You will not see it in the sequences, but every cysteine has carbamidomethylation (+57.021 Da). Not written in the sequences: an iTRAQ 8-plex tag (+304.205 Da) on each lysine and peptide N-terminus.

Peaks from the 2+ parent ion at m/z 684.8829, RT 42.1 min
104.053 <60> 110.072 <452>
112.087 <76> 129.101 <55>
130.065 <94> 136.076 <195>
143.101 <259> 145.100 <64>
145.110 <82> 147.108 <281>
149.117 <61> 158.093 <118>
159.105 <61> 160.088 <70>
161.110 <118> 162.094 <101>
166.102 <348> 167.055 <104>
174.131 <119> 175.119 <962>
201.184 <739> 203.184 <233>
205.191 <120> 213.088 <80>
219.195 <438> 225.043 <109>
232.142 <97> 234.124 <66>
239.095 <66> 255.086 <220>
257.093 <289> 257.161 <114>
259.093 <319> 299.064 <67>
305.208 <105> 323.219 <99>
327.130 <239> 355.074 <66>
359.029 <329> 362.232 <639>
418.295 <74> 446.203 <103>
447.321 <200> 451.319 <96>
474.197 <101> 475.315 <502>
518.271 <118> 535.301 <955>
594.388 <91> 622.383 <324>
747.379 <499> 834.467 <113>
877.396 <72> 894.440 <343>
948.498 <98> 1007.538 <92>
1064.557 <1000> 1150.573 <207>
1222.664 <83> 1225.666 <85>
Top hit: GLFPDNFVR - 0.99
Molecular formula: C57[13C]7H97N16[15N]O16
Cleavages seen: 6 of 8
Stretches of unproven order: P4-D5, F7-V8
Assignments: {"175.119": "y1", "535.301": "y4", "747.379": "y6", "894.440": "y7", "1007.538": "y8", "362.232": "b1", "475.315": "b2", "622.383": "b3", "834.467": "b5", "948.498": "b6", "158.093": "y1-NH3", "257.161": "y2-NH3", "518.271": "y4-NH3", "447.321": "a2", "594.388": "a3", "327.130": "int PDN", "474.197": "int FPDN", "112.087": "imm. R-NH3"}

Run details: The protein sample was treated with trypsin for digestion. MS/MS acquired on Q Exactive.